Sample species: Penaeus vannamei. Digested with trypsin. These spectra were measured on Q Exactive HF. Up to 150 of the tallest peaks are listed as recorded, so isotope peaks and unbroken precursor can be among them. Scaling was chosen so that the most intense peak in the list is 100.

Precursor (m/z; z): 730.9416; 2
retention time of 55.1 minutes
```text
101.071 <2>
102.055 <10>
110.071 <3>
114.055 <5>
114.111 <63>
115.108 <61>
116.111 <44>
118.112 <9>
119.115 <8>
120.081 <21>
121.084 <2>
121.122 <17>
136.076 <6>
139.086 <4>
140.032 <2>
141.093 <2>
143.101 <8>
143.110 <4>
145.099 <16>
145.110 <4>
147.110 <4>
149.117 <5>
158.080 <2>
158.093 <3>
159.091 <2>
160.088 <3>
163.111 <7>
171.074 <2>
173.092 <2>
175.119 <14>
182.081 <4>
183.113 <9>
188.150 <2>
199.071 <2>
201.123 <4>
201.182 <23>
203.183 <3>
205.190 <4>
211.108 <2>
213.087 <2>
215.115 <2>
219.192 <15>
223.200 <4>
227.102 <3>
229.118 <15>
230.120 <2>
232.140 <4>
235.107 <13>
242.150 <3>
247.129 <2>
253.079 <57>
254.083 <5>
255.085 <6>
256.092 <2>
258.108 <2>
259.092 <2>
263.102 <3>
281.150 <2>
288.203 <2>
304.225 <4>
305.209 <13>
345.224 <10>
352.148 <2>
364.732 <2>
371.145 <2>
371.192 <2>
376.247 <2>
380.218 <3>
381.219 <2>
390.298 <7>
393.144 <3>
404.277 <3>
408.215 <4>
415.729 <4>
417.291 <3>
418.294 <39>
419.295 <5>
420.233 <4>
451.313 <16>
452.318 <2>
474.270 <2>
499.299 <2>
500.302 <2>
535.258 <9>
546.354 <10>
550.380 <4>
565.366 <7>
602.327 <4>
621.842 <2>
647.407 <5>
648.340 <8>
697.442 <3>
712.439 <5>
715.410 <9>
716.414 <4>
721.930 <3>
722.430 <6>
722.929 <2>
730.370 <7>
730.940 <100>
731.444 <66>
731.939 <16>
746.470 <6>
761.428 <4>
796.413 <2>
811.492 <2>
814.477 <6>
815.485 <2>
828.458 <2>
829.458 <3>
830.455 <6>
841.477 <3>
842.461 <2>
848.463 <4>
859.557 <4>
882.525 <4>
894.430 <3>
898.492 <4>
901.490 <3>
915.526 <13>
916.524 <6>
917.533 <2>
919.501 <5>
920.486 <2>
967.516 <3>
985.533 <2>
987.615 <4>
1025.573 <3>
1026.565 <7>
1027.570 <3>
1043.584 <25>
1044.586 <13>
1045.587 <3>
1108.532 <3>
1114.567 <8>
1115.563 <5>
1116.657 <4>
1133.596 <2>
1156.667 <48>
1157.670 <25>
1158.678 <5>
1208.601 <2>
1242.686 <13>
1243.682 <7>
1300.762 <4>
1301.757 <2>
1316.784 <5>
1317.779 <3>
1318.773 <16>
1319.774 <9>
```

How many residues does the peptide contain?
A total of 10 residues.

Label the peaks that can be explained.
175.119 → y1 +R
232.140 → y2 +G
345.224 → y3 +L
474.270 → y4 +E
602.327 → y5 +Q
715.410 → y6 +L
814.477 → y7 +V
915.526 → y8 +T
1043.584 → y9 +Q
418.294 → b1 +[iTRAQ8plex]-L
546.354 → b2 +Q
647.407 → b3 +T
746.470 → b4 +V
859.557 → b5 +L
987.615 → b6 +Q
1116.657 → b7 +E
158.093 → y1-NH3
215.115 → y2-NH3
898.492 → y8-NH3
1025.573 → y9-H2O
1026.565 → y9-NH3
390.298 → a1
721.930 → precursor-H2O++
722.430 → precursor-NH3++
730.940 → precursor++
371.192 → int LQE
101.071 → imm(Q)
102.055 → imm(E)
114.111 → reporter ion
115.108 → reporter ion
116.111 → reporter ion
118.112 → reporter ion
119.115 → reporter ion
121.122 → reporter ion
419.295 → b1 13C
716.414 → y6 13C
722.929 → precursor-NH3++ 13C
731.444 → precursor++ 13C
731.939 → precursor++ 13C2
815.485 → y7 13C
916.524 → y8 13C
917.533 → y8 13C2
1027.570 → y9-NH3 13C
1044.586 → y9 13C
1045.587 → y9 13C2

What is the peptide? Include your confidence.
[iTRAQ8plex]-LQTVLQELGR
Conf.: 0.99
Alternative assignments: none

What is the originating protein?
Putative dihydroxyacetone phosphate acyltransferase (C7M84_017167, A0A423SKW9), residues 597 to 606.

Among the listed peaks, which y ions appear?
y1, y2, y3, y4, y5, y6, y7, y8 and y9.